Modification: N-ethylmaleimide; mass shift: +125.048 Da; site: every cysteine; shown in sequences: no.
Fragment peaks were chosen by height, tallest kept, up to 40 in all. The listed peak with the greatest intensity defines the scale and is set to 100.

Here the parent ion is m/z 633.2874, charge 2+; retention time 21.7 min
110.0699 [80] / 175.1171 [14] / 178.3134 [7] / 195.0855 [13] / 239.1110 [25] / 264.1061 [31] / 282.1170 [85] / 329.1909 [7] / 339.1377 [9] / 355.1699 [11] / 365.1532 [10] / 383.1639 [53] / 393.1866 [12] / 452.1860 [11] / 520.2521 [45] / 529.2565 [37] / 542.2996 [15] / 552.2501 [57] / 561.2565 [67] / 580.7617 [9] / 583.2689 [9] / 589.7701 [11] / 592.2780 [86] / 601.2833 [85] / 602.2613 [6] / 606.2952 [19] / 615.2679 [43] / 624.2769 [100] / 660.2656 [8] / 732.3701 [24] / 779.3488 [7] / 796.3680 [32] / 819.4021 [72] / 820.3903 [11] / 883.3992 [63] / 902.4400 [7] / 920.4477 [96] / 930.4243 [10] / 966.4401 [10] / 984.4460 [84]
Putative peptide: SGHTSW(+3.99)NVAM(+15.99)R
Est. probability: 0.90
Could also be: none found
PTMs: oxidation to kynurenine on W6 and oxidation on M10; Theoretical neutral mass: 1264.5619 Da; Explained intensity: 83%; Measured neutral mass: 1264.560 Da; Stretches of unproven order: N7-V8, A9-M10
Ion assignments: y1 = 175.1171, y3 = 393.1866, y5 = 606.2952, y6 = 796.3680, y7 = 883.3992, y8 = 984.4460, y9²⁺ = 561.2565, y10²⁺ = 589.7701, b3 = 282.1170, b4 = 383.1639, b6 = 660.2656, y3-CH4SO = 329.1909, y5-CH4SO = 542.2996, y6-CH4SO = 732.3701, y6-NH3 = 779.3488, y7-CH4SO = 819.4021, y8-CH4SO = 920.4477, y8-H2O = 966.4401, y9-CH4SO²⁺ = 529.2565, y9-H2O²⁺ = 552.2501, y10-H2O²⁺ = 580.7617, b3-H2O = 264.1061, b4-H2O = 365.1532, b5-H2O = 452.1860, a4 = 355.1699, precursor-CH4SO²⁺ = 601.2833, precursor-H2O²⁺ = 624.2769, internal GH = 195.0855, internal HT = 239.1110, H immonium = 110.0699

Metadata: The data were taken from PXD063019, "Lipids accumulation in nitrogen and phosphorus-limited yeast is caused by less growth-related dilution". The study covers Yarrowia lipolytica and Rhodotorula toruloides. The sample: strain: IFO0880; material: cells; method: label-free data-dependent acquisition, Orbitrap Fusion Lumos. Proteins were digested with trypsin. How were the ions fragmented? By HCD.